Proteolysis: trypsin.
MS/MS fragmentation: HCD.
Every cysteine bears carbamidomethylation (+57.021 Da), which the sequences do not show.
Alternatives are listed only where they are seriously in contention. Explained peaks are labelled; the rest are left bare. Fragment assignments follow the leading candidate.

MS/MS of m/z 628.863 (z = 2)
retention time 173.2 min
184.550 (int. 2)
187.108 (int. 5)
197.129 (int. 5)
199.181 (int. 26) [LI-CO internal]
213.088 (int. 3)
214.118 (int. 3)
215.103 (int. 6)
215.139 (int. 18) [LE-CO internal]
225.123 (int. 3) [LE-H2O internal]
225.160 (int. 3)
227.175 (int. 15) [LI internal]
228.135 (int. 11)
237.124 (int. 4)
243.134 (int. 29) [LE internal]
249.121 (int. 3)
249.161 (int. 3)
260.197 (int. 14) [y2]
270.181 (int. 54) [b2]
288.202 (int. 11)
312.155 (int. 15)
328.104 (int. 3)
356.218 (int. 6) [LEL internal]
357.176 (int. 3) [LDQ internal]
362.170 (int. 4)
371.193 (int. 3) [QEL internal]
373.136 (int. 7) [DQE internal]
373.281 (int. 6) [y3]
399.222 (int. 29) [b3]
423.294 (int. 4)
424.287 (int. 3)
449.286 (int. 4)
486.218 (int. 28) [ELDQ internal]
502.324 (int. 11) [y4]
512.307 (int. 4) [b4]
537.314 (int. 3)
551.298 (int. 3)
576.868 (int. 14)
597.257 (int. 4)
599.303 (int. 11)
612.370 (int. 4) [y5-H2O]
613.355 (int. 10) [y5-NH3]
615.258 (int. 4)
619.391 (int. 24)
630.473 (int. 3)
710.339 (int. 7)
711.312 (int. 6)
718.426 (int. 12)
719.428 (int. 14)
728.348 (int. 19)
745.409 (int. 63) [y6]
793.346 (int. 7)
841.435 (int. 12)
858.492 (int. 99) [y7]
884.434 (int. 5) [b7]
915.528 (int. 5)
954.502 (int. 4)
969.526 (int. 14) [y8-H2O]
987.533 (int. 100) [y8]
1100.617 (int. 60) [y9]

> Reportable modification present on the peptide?
Yes. To be listed: carbamylation on the N-terminus.

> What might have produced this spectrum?
(+43.01)-ILELDQELIK
Certainty: 99%
Next best: none in contention

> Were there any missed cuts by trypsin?
Missed cleavages: none.

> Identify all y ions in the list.
y2, y3, y4, y6, y7, y8 and y9.

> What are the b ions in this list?
b2, b3, b4 and b7.

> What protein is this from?
DNA repair protein RAD50 (RAD50, Q92878), residues 474 to 483.